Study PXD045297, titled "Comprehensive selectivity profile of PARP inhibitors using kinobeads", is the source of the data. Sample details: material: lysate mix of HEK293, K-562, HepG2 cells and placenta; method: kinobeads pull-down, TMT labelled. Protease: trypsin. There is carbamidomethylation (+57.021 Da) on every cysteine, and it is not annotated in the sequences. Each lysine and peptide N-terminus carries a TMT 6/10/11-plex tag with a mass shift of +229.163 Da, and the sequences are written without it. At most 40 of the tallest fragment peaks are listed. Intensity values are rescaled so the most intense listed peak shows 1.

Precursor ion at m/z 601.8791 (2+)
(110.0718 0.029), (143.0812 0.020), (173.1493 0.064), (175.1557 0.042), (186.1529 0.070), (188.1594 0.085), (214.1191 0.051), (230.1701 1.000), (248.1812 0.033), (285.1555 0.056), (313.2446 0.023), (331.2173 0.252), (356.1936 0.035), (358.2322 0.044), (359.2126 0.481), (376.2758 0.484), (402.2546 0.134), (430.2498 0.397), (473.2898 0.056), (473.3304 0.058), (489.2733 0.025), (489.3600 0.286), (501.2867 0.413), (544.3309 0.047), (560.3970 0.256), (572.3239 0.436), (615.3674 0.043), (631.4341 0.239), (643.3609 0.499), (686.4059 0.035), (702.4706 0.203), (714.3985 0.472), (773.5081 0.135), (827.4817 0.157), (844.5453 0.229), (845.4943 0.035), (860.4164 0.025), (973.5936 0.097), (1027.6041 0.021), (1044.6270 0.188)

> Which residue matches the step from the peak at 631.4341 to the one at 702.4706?
Measured gap 71.0365 versus residue mass 71.0371: a match to alanine (A).

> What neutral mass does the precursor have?
1201.744 Da = 2 × (m/z − 1.00728).

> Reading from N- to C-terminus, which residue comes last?
Lysine (K).

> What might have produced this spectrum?
#1 EAAAAALK [0.99]

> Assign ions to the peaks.
internal AA: 143.0812
internal AAA: 214.1191
tag ion: 230.1701
internal AAAA: 285.1555
a1: 331.2173
b1: 359.2126
y1: 376.2758
a2: 402.2546
b2: 430.2498
a3: 473.2898
y2: 489.3600
b3: 501.2867
a4: 544.3309
y3: 560.3970
b4: 572.3239
a5: 615.3674
y4: 631.4341
b5: 643.3609
a6: 686.4059
y5: 702.4706
b6: 714.3985
y6: 773.5081
b7: 827.4817
y7: 844.5453

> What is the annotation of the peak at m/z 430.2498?
m/z: 430.2498 | Ion: b2 | Description: the first 2 residues (EA), charge 1+

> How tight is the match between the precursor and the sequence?
The calculated value is m/z 601.8791, and the resulting error is 0.0 ppm.

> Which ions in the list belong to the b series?
b1, b2, b3, b4, b5, b6 and b7.